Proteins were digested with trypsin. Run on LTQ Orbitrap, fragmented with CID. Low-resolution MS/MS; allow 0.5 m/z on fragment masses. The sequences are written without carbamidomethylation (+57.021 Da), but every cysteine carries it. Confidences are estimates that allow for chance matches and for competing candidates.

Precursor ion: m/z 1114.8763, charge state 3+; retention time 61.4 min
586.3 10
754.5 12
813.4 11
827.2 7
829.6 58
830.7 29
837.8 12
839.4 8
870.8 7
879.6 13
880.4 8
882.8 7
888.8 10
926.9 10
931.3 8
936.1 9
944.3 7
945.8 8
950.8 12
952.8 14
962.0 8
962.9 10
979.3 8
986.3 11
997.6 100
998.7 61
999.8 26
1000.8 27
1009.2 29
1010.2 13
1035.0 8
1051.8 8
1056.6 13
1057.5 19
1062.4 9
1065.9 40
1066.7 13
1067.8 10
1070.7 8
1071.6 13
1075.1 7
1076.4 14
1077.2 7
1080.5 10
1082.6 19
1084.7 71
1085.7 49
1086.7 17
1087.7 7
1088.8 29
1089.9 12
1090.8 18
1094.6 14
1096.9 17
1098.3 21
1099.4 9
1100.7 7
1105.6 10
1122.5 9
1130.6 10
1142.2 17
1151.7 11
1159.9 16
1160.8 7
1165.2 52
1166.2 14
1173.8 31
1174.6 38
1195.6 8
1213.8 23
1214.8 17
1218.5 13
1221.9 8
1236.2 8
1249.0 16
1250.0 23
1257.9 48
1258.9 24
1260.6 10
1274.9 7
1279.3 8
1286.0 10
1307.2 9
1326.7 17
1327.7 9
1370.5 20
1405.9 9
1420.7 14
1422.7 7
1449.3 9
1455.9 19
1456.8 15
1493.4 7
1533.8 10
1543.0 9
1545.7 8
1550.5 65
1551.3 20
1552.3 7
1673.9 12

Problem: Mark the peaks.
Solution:
mz,ion
829.6,y9
997.6,y11 +PA
1084.7,y12 +S
1326.7,y14 +LE
1455.9,y15 +E
586.3,b5
813.4,b7 +QV
1420.7,b12
1673.9,b15 +GPV
1009.2,b18++ +TIE
1065.9,b19++ +L
1173.8,b21++ +ES
1257.9,b23++ +PA
1405.9,b27++
1449.3,b28++ +S
1550.5,b30++ +SD
1195.6,y13-H2O
1174.6,b10-NH3
1370.5,b26++ or y27-H2O++
830.7,y9 iso1
998.7,y11 iso1
1085.7,y12 iso1
1327.7,y14 iso1
1456.8,y15 iso1

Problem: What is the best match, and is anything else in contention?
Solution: FGAYM(+15.99)QVHIQNDGPVTIELESPAPGAASSDPK
Match probability: 90%